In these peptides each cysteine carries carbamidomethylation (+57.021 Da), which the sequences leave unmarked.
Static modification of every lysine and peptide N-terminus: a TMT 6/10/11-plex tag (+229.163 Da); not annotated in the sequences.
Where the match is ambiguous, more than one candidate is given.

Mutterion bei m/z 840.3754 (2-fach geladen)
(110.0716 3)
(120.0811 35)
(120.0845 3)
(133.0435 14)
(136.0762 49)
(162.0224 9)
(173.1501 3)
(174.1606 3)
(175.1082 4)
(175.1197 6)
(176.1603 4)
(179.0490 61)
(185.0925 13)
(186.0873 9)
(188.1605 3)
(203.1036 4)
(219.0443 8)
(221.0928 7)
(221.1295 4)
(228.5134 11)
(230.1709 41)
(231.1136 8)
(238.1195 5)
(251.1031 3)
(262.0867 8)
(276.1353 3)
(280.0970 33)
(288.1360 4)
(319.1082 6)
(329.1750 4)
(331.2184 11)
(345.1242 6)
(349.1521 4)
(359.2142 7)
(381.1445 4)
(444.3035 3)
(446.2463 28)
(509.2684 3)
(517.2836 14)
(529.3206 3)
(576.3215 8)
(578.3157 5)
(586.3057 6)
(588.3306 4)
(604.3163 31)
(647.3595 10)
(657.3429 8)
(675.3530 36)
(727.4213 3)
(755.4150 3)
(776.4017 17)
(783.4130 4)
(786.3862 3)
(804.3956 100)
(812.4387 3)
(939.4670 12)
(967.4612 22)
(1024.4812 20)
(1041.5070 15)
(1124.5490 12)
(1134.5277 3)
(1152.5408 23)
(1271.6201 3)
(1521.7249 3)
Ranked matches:
* TDASAEYGQFTTC, 99%
Mods: only the fixed ones | Formula: C68[13C]4H107N16[15N]O27S | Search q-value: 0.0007 | Protein match: Protein PBDC1 homolog (YPL225W, Q08971) | Position in protein: 107-119 | Protein's organism: Saccharomyces cerevisiae | Measured neutral mass: 1678.736 Da | Peptide ends: one end was not made by the enzyme
What each peak is: {"F immonium": 120.0811, "C(cam) immonium": 133.0435, "Y immonium": 136.0762, "TT-CO internal": 175.1082, "y1": 179.0490, "TT-H2O internal": 185.0925, "GQ internal": 186.0873, "TT internal": 203.1036, "YG internal": 221.0928, "intact tag": 230.1709, "y2-H2O": 262.0867, "QF internal": 276.1353, "y2": 280.0970, "b1": 331.2184, "YGQ internal": 349.1521, "y3": 381.1445, "b2": 446.2463, "b3": 517.2836, "a4": 576.3215, "b4-H2O": 586.3057, "b4": 604.3163, "a5": 647.3595, "b5-H2O": 657.3429, "b5": 675.3530, "a6": 776.4017, "b6-H2O": 786.3862, "b6": 804.3956, "a7": 939.4670, "b7": 967.4612, "b8": 1024.4812, "a9": 1124.5490, "b9-H2O": 1134.5277, "b9": 1152.5408}

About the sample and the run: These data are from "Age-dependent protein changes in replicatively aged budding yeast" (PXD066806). The sample originates from Saccharomyces cerevisiae. The study asks which nuclear proteins change in abundance in the earliest stages of replicative aging in budding yeast. Nuclei from young daughter cells (about 0-2 generations) and moderately aged mother cells (about 6-7 generations) from mini-chemostat aging devices were compared by TMT proteomics, with 5 biological replicates per group multiplexed together. Recorded for this sample: strain: BY4743 (diploid); material: isolated nuclei. The peptides come from proteins digested with trypsin. The data come from Q Exactive.